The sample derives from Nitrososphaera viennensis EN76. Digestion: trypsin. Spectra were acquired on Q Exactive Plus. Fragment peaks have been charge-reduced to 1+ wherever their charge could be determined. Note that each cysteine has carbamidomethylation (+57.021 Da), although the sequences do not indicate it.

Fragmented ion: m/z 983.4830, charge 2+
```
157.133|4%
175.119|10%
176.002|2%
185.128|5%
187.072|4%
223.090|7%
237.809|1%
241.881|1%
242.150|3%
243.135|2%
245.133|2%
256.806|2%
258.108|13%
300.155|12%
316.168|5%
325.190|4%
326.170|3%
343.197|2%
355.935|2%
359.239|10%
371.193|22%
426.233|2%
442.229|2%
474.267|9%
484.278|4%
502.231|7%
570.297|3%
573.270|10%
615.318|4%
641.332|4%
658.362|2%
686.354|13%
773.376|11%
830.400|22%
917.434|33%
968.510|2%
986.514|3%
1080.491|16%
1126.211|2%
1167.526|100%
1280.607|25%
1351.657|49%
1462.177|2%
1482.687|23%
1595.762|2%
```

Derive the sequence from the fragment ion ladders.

The 2+ precursor ion, m/z 983.4830, has neutral mass 1964.951 Da.

The y ladder begins at 19.018 (water plus a proton) and is read from the C-terminus:
y1 175.119: +156.101 = R
y3 359.239: +184.120 = maybe A + L/I; order not shown
y4 474.267: +115.028 = D
y 773.376: +299.109 = residues left unassigned
y 830.400: +57.024 = G
y 917.434: +87.034 = S
y 1080.491: +163.057 = Y
y 1167.526: +87.035 = S
y 1280.607: +113.081 = L/I
y 1351.657: +71.050 = A
y 1482.687: +131.030 = M
y 1595.762: +113.075 = L/I
From the last y ion up to MH+: 370.20 = residues left unassigned

b ladder from the N-terminus, baseline proton = 1.007:
b2 185.128: +184.121 = maybe A + L/I; order not shown
b3 242.150: +57.022 = G
b4 371.193: +129.043 = E
b5 484.278: +113.085 = L/I
b6 615.318: +131.040 = M
b7 686.354: +71.036 = A

Partial sequence: (184.121 Da)GELMALSYSG(299.109 Da)D(184.120 Da)R. Mass does not tell L from I, so L stands for either.

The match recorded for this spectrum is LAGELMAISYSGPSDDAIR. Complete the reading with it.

184.121: LA, 184.121 by calculation
299.109: PSD, 299.112 by calculation
184.120: AI, 184.121 by calculation
Total: 1964.951 Da calculated, 1964.951 Da from the precursor.

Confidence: very strong
Peak annotations: 175.119 (y1); 359.239 (y3); 474.267 (y4); 773.376 (y7); 830.400 (y8); 917.434 (y9); 1080.491 (y10); 1167.526 (y11); 1280.607 (y12); 1351.657 (y13); 1482.687 (y14); 1595.762 (y15); 185.128 (b2); 242.150 (b3); 371.193 (b4); 484.278 (b5); 615.318 (b6); 686.354 (b7); 157.133 (a2); 343.197 (a4); 658.362 (a7); 187.072 (internal-GE); 243.135 (internal-EL); 245.133 (internal-LM); 258.108 (internal-AGE); 300.155 (internal-GEL); 316.168 (internal-LMA)